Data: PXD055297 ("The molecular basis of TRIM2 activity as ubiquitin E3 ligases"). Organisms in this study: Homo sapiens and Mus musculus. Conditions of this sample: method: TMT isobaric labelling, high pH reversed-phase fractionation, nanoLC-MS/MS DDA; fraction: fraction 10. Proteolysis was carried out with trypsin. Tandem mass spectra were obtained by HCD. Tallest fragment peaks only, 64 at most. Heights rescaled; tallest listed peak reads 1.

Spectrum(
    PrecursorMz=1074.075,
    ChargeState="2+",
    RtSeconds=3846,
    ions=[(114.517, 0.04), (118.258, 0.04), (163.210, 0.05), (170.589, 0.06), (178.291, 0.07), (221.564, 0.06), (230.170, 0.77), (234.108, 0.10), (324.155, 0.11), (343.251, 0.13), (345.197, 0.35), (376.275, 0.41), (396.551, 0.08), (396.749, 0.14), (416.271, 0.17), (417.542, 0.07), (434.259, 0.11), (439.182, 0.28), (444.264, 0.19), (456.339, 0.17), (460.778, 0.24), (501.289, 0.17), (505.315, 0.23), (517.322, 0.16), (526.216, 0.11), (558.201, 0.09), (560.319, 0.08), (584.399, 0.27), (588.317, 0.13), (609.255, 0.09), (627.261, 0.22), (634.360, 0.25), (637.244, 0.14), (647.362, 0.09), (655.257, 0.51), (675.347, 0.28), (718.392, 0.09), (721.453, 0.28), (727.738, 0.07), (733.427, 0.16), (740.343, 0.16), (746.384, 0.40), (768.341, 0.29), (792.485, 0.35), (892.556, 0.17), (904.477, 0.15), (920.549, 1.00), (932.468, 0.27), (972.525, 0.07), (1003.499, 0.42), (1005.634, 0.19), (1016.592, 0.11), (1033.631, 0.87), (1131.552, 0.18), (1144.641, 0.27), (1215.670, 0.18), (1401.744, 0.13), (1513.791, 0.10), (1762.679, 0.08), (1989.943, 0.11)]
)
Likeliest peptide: (+229.16)-DVGSSAWAAGPSVVEEK(+229.16)
Est. probability: 99%
Molecular formula: C89[13C]8H153N21[15N]2O31
Theoretical neutral mass: 2146.1312 Da
Intensity explained: 42%
Backbone bonds with an ion: 13 of 16
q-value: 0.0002
Species: Mus musculus
Neutral mass: 2146.135 Da
Stretches of unproven order: A9-G10, P11-V13
Fragment ions: y(1) at 376.275; y(2) at 505.315; y(3) at 634.360; y(4) at 733.427; y(7) at 1016.592; y(9) at 1144.641; y(10) at 1215.670; y(11) at 1401.744; b(1) at 345.197; b(2) at 444.264; b(3) at 501.289; b(4) at 588.317; b(5) at 675.347; b(6) at 746.384; b(7) at 932.468; b(8) at 1003.499; b(10) at 1131.552; b(14) at 1513.791; a(2) at 416.271; a(4) at 560.319; a(6) at 718.392; tag ion at 230.170